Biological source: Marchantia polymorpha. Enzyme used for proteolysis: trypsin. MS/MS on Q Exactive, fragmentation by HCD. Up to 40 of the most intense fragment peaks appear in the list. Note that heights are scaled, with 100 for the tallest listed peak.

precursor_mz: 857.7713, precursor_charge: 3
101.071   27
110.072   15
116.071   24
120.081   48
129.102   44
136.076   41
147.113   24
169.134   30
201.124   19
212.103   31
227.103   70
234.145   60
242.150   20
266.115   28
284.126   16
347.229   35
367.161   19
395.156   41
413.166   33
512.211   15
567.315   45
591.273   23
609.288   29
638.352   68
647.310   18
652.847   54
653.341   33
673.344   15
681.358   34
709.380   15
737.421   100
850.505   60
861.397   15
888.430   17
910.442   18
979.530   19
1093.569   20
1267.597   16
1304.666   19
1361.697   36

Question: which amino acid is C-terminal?
Lysine (K)

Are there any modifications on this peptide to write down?
Modifications to report: none.

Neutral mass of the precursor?
A neutral mass of 2570.292 Da follows from (m/z − 1.00728) × 3.

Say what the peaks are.
737.421 → y7
227.103 → int. PE
638.352 → y6
850.505 → y8
234.145 → y2
652.847 → y12 2+
567.315 → y5
129.102 → y1-H2O
136.076 → imm(Y)
395.156 → b4-H2O
1361.697 → y13
347.229 → y3
681.358 → y13 2+
413.166 → b4
212.103 → int. PN
609.288 → b6
266.115 → b3-H2O
101.071 → imm(Q)
147.113 → y1
591.273 → b6-H2O
242.150 → int. LQ
1304.666 → y12
201.124 → int. LS
910.442 → b9
284.126 → b3
1267.597 → b13

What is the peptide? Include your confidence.
EGPEPVSTLQTAGPNNEIVAGYLSK, 99%